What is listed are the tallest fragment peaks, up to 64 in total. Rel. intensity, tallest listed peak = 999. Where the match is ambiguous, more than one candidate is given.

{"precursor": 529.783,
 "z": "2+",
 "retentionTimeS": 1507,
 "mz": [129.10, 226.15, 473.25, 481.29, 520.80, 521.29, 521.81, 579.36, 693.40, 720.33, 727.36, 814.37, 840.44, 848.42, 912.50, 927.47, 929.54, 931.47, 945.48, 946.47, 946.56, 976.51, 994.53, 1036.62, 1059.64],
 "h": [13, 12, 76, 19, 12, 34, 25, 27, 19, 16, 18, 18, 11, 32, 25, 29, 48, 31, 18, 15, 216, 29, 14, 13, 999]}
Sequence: LPKYSHNSL 0.90
Formula: C48H75N13O14 | Share of listed intensity explained: 6% | Backbone bonds with an ion: 5 of 8 | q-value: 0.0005 | Protein match: WD repeat-containing protein 7 (WDR7, Q9Y4E6) | Location: 666-674 | Organism: Homo sapiens | Neutral mass: 1057.551 Da
Peak annotations: 848.42 y7 | 927.47 b8 | 945.48 y8 | 720.33 y6 | 840.44 b7

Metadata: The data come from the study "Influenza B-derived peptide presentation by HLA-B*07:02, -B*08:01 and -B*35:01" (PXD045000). Origin (species): Homo sapiens. Sample conditions: strain: C1R.B*07:02; material: B-lymphoblastoid cells; genotype: transfected with HLA-B*07:02; treatment: uninfected; extract: HLA class I peptides immunopurified with W6/32 antibody; fraction: pool 2. The experiment did not involve protease digestion of the sample. MS/MS acquired on Q Exactive.